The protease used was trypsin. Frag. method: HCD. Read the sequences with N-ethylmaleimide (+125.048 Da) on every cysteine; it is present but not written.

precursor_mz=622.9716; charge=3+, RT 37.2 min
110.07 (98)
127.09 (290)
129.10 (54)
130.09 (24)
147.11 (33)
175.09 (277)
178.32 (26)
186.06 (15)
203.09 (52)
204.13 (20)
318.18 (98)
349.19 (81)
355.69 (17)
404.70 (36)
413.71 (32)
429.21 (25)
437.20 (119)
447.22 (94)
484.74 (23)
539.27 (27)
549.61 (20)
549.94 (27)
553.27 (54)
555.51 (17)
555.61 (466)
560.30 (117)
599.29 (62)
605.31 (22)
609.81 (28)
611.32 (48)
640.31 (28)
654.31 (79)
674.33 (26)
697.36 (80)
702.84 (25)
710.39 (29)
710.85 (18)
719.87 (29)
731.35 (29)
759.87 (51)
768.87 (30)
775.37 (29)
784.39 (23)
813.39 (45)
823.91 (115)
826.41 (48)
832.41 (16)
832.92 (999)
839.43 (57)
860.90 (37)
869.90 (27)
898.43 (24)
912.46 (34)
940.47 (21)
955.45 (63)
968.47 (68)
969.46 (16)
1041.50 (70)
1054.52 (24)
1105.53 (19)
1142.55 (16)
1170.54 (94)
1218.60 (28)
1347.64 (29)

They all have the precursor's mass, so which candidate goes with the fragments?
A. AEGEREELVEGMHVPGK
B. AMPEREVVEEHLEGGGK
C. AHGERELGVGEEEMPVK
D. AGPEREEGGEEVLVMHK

B, namely AMPEREVVEEHLEGGGK.

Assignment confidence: confident, 99%
Annotated peaks:
imm H 110.07
y1-H2O 129.10
y1-NH3 130.09
y1 147.11
a2 175.09
b2 203.09
y2 204.13
y4 318.18
y7++ 349.19
y8-H2O++ 404.70
y8++ 413.71
y5-H2O 429.21
y5 447.22
y15+++ 555.61
y6 560.30
y16+++ 599.29
PEREV internal 611.32
b11++ 654.31
y7 697.36
PEREVV internal 710.39
b12++ 710.85
y13++ 719.87
b13++ 775.37
y14++ 784.39
b7 813.39
y15-H2O++ 823.91
y8 826.41
y15++ 832.92
b16++ 860.90
y16++ 898.43
b8 912.46
y9 955.45
b9 1041.50
y10 1054.52
a10 1142.55
b10 1170.54